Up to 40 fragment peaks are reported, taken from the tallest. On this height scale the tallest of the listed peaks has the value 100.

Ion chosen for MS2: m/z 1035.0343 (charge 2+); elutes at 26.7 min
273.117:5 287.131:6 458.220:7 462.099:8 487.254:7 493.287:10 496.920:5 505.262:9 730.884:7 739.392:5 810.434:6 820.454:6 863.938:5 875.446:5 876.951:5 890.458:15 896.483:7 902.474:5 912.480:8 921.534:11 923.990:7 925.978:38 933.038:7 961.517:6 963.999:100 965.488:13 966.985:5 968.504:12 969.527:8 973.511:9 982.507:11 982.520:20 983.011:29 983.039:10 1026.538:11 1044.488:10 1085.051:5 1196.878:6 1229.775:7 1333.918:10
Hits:
1) AAPPRPGTFTPTPSVSSQALS, 90%
Monoisotopic mass: 2068.0589 Da
Precursor mass error: -2.4 ppm
Matched intensity: 51%
Bonds covered: 8 of 20
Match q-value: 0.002
Source protein: Endothelial cell-selective adhesion molecule (Esam, Q925F2)
Location: 327-347
Observed mass: 2068.054 Da
Labelled peaks:
* 963.999 = y19^2
* 925.978 = b19^2
* 982.520 = b20^2
* 890.458 = b18^2
* 1026.538 = p-NH3^2
* 493.287 = b5
* 973.511 = b20-H2O^2
* 505.262 = y5
* 730.884 = b15-NH3^2
* 487.254 = y5-H2O
* 739.392 = b15^2
* 875.446 = y9

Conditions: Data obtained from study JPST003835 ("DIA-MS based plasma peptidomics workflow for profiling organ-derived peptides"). The biological material was derived from Mus musculus. Conditions of this sample: material: kidney; extract: endogenous peptide extract. The peptides were analyzed without enzymatic digestion. The experiment used timsTOF HT as its mass spectrometer.